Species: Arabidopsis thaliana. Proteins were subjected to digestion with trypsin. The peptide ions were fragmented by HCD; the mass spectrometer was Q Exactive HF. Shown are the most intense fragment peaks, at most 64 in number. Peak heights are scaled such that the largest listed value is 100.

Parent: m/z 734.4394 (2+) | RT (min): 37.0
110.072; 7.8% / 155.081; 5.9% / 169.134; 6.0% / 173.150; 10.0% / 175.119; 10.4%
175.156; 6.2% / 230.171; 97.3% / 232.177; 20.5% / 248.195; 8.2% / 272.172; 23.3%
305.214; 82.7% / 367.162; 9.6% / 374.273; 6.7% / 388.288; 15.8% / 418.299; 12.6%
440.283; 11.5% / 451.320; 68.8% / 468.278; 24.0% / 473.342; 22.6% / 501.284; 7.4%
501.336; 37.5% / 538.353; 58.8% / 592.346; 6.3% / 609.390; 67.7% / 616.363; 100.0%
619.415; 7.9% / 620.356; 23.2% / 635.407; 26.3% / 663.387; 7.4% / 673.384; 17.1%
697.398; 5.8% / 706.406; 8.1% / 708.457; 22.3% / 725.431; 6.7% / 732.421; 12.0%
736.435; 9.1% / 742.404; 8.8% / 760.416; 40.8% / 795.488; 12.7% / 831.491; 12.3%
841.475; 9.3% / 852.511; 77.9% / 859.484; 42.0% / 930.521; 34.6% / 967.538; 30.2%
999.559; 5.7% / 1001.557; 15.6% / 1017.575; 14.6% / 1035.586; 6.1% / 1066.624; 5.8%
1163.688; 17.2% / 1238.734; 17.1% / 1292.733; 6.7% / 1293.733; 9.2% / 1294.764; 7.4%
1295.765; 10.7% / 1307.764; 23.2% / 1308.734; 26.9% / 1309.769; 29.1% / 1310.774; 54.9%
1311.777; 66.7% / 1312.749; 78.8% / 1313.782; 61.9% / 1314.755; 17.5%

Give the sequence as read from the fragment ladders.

With m/z 734.4394 and charge 2+, the precursor has a neutral mass of 1466.864 Da.

y ladder from the C-terminus, baseline water + proton = 19.018:
y1 451.320: +432.302 = K(+304.21)
y2 538.353: +87.033 = S
y3 609.390: +71.037 = A
y4 708.457: +99.067 = V
y5 795.488: +87.031 = S
y6 852.511: +57.023 = G
y7 967.538: +115.027 = D
Step from the last y ion to MH+: 500.33 = possibly P + V, after taking off the terminal +304.21

b series, read from the N-terminus, starting from a proton (1.007):
b2 501.336: +500.329 = possibly P + V, after taking off the terminal +304.21
b3 616.363: +115.027 = D
b4 673.384: +57.021 = G
b5 760.416: +87.032 = S
b6 859.484: +99.068 = V
b7 930.521: +71.037 = A
Final b -> MH+ less water: 519.34 = possibly K(+304.21) + S

Putting the steps together: <500.329>DGSVASK[TMTpro]. This is not a full sequence.

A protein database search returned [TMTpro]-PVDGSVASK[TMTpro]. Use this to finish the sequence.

500.329 Da is [TMTpro]-PV, whose residues add up to 500.328.
Peptide mass: 1466.859 Da (calculated).

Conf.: 0.99
Assigned peaks: 451.320 (y1) | 538.353 (y2) | 609.390 (y3) | 708.457 (y4) | 795.488 (y5) | 852.511 (y6) | 967.538 (y7) | 501.336 (b2) | 616.363 (b3) | 673.384 (b4) | 760.416 (b5) | 859.484 (b6) | 930.521 (b7) | 742.404 (b5-18) | 841.475 (b6-18) | 374.273 (a1) | 473.342 (a2) | 732.421 (a5) | 831.491 (a6) | 725.431 (prec-18(2+)) | 305.214 (tag ion)